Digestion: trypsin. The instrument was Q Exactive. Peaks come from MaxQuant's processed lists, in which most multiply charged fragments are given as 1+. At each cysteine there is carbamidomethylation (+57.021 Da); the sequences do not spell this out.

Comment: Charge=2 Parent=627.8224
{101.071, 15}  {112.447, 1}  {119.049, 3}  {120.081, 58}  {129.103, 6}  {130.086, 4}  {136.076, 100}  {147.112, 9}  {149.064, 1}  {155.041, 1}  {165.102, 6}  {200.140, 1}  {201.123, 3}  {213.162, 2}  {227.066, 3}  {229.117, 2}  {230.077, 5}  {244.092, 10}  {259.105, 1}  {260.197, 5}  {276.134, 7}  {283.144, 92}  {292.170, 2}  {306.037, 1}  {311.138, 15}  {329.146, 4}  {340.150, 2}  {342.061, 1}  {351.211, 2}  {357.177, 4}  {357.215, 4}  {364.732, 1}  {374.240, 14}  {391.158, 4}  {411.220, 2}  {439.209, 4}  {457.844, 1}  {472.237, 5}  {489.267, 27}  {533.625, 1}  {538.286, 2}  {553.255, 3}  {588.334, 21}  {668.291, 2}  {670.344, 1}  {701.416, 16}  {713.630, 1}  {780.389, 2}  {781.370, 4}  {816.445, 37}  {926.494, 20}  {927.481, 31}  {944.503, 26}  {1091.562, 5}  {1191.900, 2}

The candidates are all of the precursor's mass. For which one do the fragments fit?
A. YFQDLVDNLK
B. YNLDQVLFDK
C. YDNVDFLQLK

(A)
Looking at matched b and y ions, we get 11 for A, 3 for B and 3 for C.

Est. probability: 99%
Peak identities: 147.112 -> y1, 260.197 -> y2, 374.240 -> y3, 489.267 -> y4, 588.334 -> y5, 701.416 -> y6, 351.211 -> y6++, 816.445 -> y7, 944.503 -> y8, 1091.562 -> y9, 311.138 -> b2, 129.103 -> y1-H2O, 130.086 -> y1-NH3, 357.215 -> y3-NH3, 472.237 -> y4-NH3, 926.494 -> y8-H2O, 927.481 -> y8-NH3, 283.144 -> a2, 201.123 -> int. DL-CO, 213.162 -> int. LV, 229.117 -> int. DL, 230.077 -> int. DN, 244.092 -> int. QD, 276.134 -> int. FQ, 329.146 -> int. VDN, 357.177 -> int. QDL, 391.158 -> int. FQD, 101.071 -> Imm-Q, 120.081 -> Imm-F, 136.076 -> Imm-Y